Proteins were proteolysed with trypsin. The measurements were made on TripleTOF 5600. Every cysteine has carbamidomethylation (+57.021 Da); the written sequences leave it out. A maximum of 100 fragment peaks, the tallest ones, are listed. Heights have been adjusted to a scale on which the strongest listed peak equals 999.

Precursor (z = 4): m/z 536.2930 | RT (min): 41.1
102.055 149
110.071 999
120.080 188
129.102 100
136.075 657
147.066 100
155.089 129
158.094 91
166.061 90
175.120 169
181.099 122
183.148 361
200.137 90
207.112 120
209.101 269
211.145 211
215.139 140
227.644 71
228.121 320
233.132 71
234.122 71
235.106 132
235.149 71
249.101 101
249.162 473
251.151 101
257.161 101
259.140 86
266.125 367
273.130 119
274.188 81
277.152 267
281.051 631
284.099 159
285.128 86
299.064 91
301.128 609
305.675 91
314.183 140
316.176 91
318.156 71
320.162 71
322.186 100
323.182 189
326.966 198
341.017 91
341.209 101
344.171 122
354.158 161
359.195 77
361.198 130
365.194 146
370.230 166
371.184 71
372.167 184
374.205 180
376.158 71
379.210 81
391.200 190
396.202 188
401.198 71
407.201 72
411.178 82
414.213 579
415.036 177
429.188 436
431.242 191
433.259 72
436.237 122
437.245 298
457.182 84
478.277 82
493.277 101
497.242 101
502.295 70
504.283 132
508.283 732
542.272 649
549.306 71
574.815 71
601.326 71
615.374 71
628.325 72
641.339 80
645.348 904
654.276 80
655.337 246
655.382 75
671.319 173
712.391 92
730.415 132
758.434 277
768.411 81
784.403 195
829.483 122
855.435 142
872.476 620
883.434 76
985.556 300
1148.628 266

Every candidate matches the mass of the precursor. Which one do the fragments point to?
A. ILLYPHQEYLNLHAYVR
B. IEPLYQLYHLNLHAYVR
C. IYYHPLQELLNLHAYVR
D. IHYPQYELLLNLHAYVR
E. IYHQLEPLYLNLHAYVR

IYHQLEPLYLNLHAYVR (E). Matched b and y ions by option: 12 for A, 10 for B, 11 for C, 13 for D and 16 for E.

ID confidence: 99%
Identified fragments:
m/z 110.07: imm H
m/z 645.35: y5
m/z 508.28: y4
m/z 136.08: imm Y
m/z 542.27: b4
m/z 872.48: y7
m/z 301.13: int YH
m/z 414.21: b3
m/z 249.16: a2
m/z 429.19: int YHQ
m/z 266.13: int HQ
m/z 183.15: int PL-CO
m/z 985.56: y8
m/z 437.25: y3
m/z 758.43: y6
m/z 277.15: b2
m/z 1148.63: y9
m/z 211.15: int PL
m/z 784.40: b6
m/z 391.20: int YLN
m/z 323.18: y5(2+)
m/z 396.20: b3-H2O
m/z 372.17: int HAY
m/z 374.21: int PLY
m/z 175.12: y1
m/z 102.06: imm E
m/z 365.19: int NLH
m/z 855.44: y7-NH3
m/z 235.11: int AY
m/z 504.28: int LYLN
m/z 207.11: int AY-CO
m/z 251.15: int LH
m/z 257.16: y2-NH3
m/z 493.28: y8(2+)
m/z 322.19: int LHA
m/z 158.09: y1-NH3
m/z 259.14: b2-H2O
m/z 478.28: int LNLH
m/z 274.19: y2
m/z 379.21: int HQL
m/z 628.33: y5-NH3
m/z 574.82: y9(2+)